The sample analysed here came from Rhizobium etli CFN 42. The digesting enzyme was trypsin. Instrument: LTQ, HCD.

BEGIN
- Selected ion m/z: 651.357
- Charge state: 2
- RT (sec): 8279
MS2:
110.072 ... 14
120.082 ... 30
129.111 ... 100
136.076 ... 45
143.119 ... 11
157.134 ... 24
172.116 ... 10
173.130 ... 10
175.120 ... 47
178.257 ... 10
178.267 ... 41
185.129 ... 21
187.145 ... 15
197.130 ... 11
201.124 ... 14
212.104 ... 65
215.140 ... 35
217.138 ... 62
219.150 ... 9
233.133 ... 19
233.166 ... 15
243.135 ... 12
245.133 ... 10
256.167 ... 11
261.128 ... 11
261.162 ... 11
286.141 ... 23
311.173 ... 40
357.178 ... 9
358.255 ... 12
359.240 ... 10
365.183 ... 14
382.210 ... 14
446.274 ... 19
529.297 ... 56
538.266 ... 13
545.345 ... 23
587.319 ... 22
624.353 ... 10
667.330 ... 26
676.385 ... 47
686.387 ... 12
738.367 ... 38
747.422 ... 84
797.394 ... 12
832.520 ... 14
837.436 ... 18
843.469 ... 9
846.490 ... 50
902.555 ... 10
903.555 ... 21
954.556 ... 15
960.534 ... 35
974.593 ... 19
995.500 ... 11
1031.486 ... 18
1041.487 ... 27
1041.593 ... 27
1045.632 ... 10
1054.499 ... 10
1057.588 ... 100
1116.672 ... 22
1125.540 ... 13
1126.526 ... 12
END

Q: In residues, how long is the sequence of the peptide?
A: 12 residues.

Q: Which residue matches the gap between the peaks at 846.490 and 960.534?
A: Between the peaks lies a gap of 114.044, matching asparagine (N), for which the residue mass is 114.043.

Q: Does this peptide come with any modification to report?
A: Modifications to report: none.

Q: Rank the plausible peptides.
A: MIPNVAMVSALR
Assignment confidence: 0.99

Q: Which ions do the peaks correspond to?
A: y10 = 1057.588, y7 = 747.422, a2 = 217.138, y10(2+) = 529.297, y8 = 846.490, y1 = 175.120, y6 = 676.385, PNV internal = 311.173, y9 = 960.534, y5 = 545.345, y4 = 446.274, PNVA internal = 382.210, b5-17 = 538.266, b2 = 245.133, y3 = 359.240

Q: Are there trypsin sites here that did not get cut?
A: No.

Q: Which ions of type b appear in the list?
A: b2.

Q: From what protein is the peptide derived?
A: Probable FAD-dependent monooxygenase protein (RHE_CH03976, Q2K365), residues 107 to 118.